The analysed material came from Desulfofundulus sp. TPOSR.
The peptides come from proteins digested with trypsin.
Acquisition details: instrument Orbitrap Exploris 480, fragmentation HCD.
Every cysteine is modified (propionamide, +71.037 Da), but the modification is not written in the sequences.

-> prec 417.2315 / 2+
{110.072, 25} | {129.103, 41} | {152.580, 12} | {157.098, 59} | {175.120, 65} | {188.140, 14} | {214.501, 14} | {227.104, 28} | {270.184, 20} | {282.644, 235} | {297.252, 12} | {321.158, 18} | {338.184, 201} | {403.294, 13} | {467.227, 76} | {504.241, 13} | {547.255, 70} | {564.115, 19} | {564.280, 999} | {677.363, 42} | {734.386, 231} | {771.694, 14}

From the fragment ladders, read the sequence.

The precursor at m/z 417.2315 with charge 2+ has a neutral mass of 832.448 Da.

y series, reading in from the C-terminus, initial value water plus a proton (19.018):
y1 175.120: +156.102 = R
y2 338.184: +163.064 = Y
y3 467.227: +129.043 = E
y4 564.280: +97.053 = P
y5 677.363: +113.083 = L/I
y6 734.386: +57.023 = G
From the last y ion up to MH+: 99.07 = V

The b ladder begins at 1.007 (a proton) and is read from the N-terminus:
b? 157.098: +156.091 = possibly R, or G + V (order not shown)
b? 270.184: +113.086 = L/I

The matched sequence, VGIPEYR, has a theoretical mass of 832.444 Da. Note that the steps do not separate L from I.

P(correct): 0.99
Annotation: y1 +R (175.120); y2 +Y (338.184); y3 +E (467.227); y4 +P (564.280); y4 2+ (282.644); y5 +I (677.363); y6 +G (734.386); b2 +VG (157.098); b3 +I (270.184); y2-NH3 (321.158); y4-NH3 (547.255); a2 (129.103); internal PE (227.104)